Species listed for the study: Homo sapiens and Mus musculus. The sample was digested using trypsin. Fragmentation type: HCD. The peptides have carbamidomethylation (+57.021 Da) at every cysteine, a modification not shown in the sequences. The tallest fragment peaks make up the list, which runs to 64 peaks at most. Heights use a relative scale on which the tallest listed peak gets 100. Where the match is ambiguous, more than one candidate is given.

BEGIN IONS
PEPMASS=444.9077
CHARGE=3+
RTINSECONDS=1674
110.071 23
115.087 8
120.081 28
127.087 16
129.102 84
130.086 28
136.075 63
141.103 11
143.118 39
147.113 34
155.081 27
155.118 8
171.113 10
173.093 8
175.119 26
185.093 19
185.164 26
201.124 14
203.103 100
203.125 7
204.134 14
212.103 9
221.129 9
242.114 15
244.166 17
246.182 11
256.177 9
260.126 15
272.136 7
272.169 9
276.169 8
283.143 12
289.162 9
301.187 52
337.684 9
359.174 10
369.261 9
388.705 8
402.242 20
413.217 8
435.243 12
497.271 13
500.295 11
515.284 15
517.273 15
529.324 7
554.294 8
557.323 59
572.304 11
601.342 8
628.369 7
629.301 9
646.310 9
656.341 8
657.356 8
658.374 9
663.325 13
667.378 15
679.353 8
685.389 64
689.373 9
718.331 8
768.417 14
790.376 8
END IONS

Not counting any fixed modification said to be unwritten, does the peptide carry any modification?
No, there is none to report.

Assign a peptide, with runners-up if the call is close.
VRIMGPNYTPGK [0.99]

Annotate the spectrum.
120.081 is b2-NH3²⁺ | 129.102 is y1-H2O | 130.086 is y1-NH3 | 136.075 is imm Y | 147.113 is y1 | 204.134 is y2 | 256.177 is b2 | 301.187 is y3 | 369.261 is b3 | 388.705 is y7²⁺ | 500.295 is b4 | 529.324 is a5 | 557.323 is b5 | 768.417 is b7

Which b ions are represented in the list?
b2, b3, b4, b5 and b7.